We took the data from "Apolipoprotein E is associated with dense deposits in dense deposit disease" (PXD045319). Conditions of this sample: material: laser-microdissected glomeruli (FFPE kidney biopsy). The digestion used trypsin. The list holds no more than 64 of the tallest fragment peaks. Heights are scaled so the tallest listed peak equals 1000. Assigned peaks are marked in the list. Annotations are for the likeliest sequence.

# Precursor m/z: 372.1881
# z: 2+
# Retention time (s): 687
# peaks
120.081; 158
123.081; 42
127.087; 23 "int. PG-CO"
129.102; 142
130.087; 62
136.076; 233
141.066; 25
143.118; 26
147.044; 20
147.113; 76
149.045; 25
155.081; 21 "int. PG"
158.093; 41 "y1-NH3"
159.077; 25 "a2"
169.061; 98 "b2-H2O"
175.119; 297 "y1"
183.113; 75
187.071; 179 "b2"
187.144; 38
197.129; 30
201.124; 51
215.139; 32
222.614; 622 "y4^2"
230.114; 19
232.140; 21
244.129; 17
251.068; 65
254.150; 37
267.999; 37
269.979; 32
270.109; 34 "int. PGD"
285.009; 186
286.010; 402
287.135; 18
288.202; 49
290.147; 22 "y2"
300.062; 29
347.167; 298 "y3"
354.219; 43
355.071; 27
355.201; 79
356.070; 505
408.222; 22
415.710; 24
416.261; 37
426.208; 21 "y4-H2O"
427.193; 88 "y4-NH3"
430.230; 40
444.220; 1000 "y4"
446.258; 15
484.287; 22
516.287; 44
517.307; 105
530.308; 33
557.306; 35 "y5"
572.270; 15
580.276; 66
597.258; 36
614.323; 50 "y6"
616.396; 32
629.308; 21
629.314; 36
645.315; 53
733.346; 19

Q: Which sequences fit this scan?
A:
1. EGLPGDR | 99%

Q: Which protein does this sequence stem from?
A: Collagen alpha-2(IV) chain (COL4A2, P08572), residues 862 to 868.

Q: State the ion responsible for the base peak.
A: It is y4 at m/z 444.220: the last 4 residues (PGDR), charge 1+.

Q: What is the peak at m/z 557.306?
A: The peak at m/z 557.306 belongs to y5, i.e. the last 5 residues (LPGDR), charge 1+.

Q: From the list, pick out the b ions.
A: b2.